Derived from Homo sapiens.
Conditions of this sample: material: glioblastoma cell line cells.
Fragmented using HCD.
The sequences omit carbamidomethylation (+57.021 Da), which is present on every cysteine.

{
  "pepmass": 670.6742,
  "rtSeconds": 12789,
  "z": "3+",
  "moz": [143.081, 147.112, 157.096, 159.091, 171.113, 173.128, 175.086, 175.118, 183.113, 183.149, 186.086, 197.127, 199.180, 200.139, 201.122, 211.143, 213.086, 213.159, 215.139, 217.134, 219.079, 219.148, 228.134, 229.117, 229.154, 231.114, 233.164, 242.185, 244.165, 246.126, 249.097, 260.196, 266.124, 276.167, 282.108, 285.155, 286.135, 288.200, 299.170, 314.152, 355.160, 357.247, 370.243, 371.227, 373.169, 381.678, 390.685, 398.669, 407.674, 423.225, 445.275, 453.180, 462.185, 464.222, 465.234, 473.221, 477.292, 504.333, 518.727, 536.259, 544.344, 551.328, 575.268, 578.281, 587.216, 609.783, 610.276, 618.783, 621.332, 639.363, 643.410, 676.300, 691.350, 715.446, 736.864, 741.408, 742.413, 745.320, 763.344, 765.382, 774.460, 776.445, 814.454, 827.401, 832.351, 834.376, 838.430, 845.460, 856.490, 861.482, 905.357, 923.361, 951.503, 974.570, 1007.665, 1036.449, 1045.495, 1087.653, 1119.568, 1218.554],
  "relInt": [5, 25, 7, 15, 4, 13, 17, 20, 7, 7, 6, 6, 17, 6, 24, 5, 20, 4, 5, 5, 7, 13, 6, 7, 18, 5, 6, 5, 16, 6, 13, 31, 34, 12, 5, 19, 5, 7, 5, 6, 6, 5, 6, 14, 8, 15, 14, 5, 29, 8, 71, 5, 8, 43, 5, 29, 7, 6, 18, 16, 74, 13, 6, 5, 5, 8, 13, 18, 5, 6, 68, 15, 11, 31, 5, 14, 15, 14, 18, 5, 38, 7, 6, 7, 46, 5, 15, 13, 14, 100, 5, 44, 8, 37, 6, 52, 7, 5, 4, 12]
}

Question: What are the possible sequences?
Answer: HQPTPDSCIISMVVGQLK (99%)

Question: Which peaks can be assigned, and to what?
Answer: 147.11 is y1, 260.20 is y2, 445.28 is y4, 544.34 is y5, 643.41 is y6, 861.48 is y8, 974.57 is y9, 1087.65 is y10, 266.12 is b2, 464.22 is b4, 676.30 is b6, 923.36 is b8, 462.19 is b8(2+), 1036.45 is b9, 518.73 is b9(2+), 575.27 is b10(2+), 618.78 is b11(2+), 242.19 is y2-H2O, 370.24 is y3-H2O, 371.23 is y3-NH3, 765.38 is y14-NH3(2+), 249.10 is b2-NH3, 745.32 is b7-H2O, 373.17 is b7-H2O(2+), 905.36 is b8-H2O, 453.18 is b8-H2O(2+), 1218.55 is b11-H2O, 609.78 is b11-H2O(2+), 610.28 is b11-NH3(2+), 157.10 is internal VG, 173.13 is internal IS-CO, 183.11 is internal IS-H2O, 186.09 is internal GQ, 201.12 is internal IS, 213.09 is internal PD, 219.08 is internal SM, 231.11 is internal MV, 285.16 is internal VGQ, 299.17 is internal GQL

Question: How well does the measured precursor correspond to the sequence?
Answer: theoretical_mz=670.6764; error=-3.3 ppm.